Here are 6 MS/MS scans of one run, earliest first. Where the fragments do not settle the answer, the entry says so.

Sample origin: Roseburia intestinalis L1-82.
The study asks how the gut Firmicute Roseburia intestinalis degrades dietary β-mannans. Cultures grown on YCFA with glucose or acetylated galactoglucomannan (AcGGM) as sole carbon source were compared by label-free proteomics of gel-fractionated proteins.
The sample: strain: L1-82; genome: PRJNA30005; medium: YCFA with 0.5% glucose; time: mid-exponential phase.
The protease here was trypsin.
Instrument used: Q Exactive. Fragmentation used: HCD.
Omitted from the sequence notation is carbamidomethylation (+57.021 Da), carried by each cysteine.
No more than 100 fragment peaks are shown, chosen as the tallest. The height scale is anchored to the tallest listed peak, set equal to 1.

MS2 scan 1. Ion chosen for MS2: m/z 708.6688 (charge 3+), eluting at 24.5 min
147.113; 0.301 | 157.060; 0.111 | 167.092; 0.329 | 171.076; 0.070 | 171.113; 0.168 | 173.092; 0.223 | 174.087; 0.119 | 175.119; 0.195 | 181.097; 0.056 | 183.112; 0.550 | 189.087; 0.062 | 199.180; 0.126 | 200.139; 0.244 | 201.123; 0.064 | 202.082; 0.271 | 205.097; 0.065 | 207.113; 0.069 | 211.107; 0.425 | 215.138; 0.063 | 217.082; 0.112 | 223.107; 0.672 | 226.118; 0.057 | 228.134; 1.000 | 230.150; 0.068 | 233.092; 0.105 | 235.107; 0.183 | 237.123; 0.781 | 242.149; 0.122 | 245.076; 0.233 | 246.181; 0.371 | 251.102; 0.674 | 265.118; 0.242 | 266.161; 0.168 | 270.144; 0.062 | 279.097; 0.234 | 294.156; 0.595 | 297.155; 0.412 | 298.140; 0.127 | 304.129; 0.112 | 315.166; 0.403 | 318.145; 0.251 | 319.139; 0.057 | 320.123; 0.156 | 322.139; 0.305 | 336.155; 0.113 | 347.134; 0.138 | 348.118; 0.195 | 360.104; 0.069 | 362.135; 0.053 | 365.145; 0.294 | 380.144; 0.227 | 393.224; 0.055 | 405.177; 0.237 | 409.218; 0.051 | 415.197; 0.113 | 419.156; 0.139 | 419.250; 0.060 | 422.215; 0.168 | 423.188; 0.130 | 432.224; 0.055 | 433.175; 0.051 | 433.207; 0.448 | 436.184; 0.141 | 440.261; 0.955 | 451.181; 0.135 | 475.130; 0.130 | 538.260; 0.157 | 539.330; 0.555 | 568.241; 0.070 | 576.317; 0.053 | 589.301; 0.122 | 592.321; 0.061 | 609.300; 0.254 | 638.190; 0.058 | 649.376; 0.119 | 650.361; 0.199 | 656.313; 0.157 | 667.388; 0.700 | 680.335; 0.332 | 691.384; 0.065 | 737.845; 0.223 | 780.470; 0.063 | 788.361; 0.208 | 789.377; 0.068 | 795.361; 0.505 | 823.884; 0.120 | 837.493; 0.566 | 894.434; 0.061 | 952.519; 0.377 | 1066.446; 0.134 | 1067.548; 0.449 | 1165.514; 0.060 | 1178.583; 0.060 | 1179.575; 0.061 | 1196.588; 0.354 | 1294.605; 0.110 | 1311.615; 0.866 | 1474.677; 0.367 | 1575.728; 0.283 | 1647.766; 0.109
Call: no confident match

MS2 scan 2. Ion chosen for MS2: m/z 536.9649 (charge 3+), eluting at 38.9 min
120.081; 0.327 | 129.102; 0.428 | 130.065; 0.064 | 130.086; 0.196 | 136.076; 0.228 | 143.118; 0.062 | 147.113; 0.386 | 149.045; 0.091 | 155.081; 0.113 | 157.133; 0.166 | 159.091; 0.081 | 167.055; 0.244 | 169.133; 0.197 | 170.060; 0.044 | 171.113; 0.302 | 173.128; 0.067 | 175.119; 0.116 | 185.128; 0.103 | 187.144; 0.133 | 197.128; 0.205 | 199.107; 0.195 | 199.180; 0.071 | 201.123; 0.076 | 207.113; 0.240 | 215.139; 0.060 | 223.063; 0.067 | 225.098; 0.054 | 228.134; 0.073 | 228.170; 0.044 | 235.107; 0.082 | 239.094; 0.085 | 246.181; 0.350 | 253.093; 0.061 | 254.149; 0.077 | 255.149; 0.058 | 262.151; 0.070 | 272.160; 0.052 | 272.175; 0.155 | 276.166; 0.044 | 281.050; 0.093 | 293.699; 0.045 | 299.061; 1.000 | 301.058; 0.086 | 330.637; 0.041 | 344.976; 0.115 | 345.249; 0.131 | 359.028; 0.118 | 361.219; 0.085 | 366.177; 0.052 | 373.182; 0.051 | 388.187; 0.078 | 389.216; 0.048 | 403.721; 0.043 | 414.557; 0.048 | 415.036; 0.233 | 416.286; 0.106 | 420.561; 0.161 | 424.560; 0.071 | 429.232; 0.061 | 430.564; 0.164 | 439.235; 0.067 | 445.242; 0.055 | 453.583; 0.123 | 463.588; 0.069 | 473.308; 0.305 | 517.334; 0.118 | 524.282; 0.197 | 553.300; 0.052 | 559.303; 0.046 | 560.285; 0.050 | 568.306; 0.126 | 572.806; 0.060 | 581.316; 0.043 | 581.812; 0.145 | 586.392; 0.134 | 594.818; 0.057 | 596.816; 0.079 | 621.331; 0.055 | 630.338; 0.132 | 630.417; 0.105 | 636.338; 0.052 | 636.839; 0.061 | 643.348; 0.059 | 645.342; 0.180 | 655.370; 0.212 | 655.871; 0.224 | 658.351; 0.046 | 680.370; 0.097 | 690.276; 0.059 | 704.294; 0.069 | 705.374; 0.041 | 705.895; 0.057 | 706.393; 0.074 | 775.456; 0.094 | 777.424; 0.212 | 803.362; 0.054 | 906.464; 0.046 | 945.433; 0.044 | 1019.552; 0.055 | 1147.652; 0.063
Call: VKAIYDSEISNITR (prob. 20%); LSLSVELGDHPVDVK isolated at M+1 (prob. 10%)
Ions assigned for the leading candidate: y1 = 175.119, y2 = 276.166, b2 = 228.170, b7 = 777.424, b7++ = 389.216, b8 = 906.464, b9 = 1019.552, b12-H2O++ = 658.351, immonium Y = 136.076

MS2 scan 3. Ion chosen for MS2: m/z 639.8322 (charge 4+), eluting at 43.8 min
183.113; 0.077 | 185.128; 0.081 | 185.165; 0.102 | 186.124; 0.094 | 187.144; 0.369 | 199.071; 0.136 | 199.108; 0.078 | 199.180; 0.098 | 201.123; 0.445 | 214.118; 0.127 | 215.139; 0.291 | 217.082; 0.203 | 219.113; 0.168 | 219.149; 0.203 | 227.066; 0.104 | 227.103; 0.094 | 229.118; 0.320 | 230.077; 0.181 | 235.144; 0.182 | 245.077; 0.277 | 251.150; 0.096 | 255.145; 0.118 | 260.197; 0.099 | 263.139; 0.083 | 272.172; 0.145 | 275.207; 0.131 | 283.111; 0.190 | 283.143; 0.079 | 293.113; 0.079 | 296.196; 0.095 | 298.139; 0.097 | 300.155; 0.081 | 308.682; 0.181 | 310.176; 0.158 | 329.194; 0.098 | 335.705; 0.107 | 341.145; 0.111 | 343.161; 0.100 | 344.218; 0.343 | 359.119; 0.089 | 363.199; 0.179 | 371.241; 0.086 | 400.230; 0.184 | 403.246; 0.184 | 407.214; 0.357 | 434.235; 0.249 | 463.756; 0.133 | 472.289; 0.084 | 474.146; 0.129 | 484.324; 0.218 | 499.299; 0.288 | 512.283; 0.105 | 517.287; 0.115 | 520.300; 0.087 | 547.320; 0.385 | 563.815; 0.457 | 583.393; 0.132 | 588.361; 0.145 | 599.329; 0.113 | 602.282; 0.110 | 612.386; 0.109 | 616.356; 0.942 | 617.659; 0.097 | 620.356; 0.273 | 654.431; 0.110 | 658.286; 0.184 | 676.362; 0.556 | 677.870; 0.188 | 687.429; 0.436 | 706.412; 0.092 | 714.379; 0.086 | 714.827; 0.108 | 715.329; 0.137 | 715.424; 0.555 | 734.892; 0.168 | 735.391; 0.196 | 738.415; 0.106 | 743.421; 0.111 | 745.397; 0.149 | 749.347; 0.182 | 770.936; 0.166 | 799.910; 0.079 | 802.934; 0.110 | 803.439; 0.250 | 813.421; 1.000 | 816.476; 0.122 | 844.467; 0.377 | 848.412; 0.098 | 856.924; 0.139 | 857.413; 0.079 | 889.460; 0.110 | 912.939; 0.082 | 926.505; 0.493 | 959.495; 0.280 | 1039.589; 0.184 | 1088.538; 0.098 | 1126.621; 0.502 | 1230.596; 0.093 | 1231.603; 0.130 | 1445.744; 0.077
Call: unknown

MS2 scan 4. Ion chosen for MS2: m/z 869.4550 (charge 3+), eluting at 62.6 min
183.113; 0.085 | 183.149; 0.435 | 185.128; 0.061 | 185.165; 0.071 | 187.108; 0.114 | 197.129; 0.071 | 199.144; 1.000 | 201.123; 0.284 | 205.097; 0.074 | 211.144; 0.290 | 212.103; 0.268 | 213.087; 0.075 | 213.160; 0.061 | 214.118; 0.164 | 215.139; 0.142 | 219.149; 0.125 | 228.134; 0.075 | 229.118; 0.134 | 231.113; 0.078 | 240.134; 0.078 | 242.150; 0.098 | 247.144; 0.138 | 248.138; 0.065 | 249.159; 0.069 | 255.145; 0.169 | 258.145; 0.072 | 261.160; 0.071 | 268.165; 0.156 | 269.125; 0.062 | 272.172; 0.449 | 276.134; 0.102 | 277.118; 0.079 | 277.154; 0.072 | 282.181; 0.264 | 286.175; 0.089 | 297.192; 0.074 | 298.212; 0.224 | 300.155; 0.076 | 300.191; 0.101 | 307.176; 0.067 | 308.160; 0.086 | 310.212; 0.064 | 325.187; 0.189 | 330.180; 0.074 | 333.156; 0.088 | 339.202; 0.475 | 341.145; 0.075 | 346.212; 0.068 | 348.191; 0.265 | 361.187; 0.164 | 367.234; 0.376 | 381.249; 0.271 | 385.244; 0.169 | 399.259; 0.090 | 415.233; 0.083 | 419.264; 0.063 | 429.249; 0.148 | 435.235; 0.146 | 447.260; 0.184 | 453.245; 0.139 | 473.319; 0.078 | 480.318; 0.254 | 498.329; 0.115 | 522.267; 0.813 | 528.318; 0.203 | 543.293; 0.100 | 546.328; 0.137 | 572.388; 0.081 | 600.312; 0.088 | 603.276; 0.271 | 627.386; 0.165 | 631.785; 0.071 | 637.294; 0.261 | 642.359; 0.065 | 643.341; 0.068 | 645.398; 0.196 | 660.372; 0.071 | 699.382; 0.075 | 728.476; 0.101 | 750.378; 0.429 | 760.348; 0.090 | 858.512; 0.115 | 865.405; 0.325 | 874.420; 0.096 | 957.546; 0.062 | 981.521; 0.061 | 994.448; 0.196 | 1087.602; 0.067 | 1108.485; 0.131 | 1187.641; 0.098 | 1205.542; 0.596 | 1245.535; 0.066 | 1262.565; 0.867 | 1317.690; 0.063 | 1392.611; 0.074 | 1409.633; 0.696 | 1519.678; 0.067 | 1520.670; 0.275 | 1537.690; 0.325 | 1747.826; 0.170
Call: no confident match
Part of the spectrum fits: VVVSIFVNPIQFGPNEDLDSYPR (3+), giving b2 = 199.144, y2 = 272.172, b3 = 298.212, b4 = 385.244, y3 = 435.235, b5 = 498.329, y4 = 522.267, y5 = 637.294, b6 = 645.398, y6 = 750.378, b8 = 858.512, y7 = 865.405, y8 = 994.448, y9 = 1108.485, y10 = 1205.542, y11 = 1262.565, y12 = 1409.633, y13 = 1537.690, y15 = 1747.826

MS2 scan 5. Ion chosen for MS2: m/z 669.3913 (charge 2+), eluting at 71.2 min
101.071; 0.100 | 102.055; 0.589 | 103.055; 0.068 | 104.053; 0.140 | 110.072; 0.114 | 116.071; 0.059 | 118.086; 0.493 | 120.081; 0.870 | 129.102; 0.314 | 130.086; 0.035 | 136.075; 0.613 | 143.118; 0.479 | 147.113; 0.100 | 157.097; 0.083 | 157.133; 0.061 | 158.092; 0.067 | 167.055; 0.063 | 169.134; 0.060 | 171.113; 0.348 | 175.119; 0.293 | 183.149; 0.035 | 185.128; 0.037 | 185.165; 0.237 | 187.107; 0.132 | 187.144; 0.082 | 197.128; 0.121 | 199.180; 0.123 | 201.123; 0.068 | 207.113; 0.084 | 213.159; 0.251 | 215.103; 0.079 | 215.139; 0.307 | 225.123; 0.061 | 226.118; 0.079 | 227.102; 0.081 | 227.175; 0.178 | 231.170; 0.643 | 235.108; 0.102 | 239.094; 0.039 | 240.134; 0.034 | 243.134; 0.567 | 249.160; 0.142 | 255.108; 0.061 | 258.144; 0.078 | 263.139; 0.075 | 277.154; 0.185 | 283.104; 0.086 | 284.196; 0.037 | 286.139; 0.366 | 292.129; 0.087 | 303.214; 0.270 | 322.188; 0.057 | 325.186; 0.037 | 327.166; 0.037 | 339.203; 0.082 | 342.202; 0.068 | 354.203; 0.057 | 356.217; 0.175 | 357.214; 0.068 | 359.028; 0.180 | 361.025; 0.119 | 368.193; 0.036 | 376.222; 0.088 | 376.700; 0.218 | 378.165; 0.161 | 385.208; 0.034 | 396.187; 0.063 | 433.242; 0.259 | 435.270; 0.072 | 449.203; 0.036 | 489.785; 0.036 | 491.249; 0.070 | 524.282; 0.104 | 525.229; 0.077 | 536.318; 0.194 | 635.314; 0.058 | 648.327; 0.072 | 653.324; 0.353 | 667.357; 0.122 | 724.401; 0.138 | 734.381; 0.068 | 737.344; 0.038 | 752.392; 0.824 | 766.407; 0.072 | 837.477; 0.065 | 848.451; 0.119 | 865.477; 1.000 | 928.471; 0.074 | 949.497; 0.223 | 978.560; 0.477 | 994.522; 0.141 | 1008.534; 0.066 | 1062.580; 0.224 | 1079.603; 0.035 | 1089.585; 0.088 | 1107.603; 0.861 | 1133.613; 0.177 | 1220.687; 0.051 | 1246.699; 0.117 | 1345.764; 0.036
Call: none found

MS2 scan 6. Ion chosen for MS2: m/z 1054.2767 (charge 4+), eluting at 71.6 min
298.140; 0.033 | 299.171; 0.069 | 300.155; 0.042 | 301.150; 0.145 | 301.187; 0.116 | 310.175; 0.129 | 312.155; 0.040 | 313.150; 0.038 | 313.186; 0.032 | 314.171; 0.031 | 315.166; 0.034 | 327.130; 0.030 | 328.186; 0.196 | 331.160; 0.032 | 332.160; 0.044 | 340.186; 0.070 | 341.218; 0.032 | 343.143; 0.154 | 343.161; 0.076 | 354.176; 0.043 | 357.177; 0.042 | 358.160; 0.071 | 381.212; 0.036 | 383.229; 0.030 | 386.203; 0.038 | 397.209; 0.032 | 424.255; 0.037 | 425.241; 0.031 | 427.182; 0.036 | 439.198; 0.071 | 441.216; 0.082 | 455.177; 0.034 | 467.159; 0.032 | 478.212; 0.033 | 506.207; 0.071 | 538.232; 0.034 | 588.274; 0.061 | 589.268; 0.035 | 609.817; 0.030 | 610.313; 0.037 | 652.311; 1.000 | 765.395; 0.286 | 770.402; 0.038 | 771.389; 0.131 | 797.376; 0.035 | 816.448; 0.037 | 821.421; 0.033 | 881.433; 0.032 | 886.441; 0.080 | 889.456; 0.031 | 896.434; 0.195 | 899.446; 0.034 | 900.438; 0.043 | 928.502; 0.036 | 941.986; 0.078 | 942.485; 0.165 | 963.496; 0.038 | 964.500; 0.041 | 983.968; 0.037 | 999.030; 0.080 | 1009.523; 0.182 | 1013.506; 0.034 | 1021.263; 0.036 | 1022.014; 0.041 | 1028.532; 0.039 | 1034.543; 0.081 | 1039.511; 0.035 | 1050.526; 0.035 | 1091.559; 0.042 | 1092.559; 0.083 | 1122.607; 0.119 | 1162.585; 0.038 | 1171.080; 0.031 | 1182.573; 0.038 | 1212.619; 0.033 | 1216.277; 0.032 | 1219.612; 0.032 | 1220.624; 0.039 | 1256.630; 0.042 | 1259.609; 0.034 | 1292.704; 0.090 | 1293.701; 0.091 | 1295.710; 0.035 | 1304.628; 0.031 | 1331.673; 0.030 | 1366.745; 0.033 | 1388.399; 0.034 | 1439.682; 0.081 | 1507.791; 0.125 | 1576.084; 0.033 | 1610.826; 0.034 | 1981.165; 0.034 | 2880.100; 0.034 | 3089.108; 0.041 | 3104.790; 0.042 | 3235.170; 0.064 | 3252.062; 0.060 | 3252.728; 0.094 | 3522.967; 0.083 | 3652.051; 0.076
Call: no peptide assigned